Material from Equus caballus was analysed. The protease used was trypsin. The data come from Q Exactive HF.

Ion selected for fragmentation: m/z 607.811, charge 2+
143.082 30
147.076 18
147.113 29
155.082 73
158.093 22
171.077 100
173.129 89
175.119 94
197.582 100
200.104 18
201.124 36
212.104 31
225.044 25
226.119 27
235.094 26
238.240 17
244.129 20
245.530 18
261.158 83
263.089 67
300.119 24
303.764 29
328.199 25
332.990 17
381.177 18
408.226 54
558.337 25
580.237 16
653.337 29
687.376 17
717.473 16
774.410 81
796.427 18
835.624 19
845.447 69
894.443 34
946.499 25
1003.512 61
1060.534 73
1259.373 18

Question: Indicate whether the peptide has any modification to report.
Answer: No modification to report.

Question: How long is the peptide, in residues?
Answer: Number of residues: 13.

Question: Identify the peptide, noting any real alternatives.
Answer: GPGGTASEAQLAR
P(correct): 99%

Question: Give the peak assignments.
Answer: 175.119 y1, 558.337 y5, 687.376 y6, 774.410 y7, 845.447 y8, 946.499 y9, 1003.512 y10, 1060.534 y11, 155.082 b2, 212.104 b3, 158.093 y1-NH3

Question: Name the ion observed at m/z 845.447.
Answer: What appears at m/z 845.447 is y8, namely the last 8 residues (ASEAQLAR), charge 1+.